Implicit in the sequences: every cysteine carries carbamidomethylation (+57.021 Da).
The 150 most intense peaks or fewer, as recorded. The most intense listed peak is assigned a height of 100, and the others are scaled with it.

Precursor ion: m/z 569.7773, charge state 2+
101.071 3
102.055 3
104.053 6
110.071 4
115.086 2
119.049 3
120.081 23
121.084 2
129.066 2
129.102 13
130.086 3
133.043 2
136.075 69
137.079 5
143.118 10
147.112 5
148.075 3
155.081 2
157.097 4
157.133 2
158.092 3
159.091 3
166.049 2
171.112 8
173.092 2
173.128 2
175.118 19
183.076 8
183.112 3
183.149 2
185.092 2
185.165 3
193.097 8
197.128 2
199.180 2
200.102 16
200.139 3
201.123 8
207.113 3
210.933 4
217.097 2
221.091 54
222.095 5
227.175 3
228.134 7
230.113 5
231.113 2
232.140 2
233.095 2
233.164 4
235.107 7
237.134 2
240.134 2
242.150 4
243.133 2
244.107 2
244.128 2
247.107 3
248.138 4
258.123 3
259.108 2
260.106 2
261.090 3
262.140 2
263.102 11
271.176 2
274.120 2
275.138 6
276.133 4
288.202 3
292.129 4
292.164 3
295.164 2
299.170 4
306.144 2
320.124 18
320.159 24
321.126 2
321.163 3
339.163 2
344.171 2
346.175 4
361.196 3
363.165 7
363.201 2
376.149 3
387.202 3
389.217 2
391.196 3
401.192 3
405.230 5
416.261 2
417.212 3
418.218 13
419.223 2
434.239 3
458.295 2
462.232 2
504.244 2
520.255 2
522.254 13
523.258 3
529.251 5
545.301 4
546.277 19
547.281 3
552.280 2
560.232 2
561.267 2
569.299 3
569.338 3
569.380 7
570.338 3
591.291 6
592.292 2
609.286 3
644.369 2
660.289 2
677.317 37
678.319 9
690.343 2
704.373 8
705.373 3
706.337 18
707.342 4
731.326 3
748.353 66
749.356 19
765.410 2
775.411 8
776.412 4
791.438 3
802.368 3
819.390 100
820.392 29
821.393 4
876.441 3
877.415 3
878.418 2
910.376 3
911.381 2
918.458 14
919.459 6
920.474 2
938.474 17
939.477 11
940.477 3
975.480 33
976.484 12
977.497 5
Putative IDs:
* YGVAAMQGWR, 0.99
Elemental formula: C51H75N15O13S
Calculated mass: 1137.5389 Da
Share of listed intensity explained: 61%
Cleavages seen: 9 of 9
Residues whose order the peaks leave open: none
Fragment matches: 101.071 -> imm(Q); 104.053 -> imm(M); 129.102 -> internal GV-28; 136.075 -> imm(Y); 137.079 -> imm(Y) M+1; 143.118 -> internal VA-28; 157.097 -> internal GV; 158.092 -> y1-17; 159.091 -> imm(W); 171.112 -> internal VA; 175.118 -> y1; 193.097 -> a2; 221.091 -> b2; 222.095 -> b2 M+1; 228.134 -> internal GVA; 242.150 -> internal VAA; 244.107 -> internal GW; 260.106 -> internal MQ; 274.120 -> internal AAM; 292.164 -> a3; 299.170 -> internal GVAA; 320.159 -> b3; 321.163 -> b3 M+1; 339.163 -> y5^2; 344.171 -> y2-17; 361.196 -> y2; 363.201 -> a4; 391.196 -> b4; 401.192 -> y3-17; 418.218 -> y3; 419.223 -> y3 M+1; 434.239 -> a5; 462.232 -> b5; 529.251 -> y4-17; 546.277 -> y4; 547.281 -> y4 M+1; 561.267 -> precursor-17^2; 660.289 -> y5-17; 677.317 -> y5; 678.319 -> y5 M+1; 731.326 -> y6-17; 748.353 -> y6; 749.356 -> y6 M+1; 802.368 -> y7-17; 819.390 -> y7; 820.392 -> y7 M+1; 821.393 -> y7 M+2; 918.458 -> y8; 919.459 -> y8 M+1; 975.480 -> y9; 976.484 -> y9 M+1
Likely interfering peptide: AQYAIADMVR (2+), giving 200.102 -> b2; 363.165 -> b3; 520.255 -> y4; 591.291 -> y5; 704.373 -> y6; 775.411 -> y7; 938.474 -> y8

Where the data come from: The biological source of the sample is Actinia fragacea. Recorded for this sample: material: nematocysts; extract: SDT buffer protein extract, trypsin digest. Digestion was done with trypsin. Instrument of acquisition: Q Exactive HF.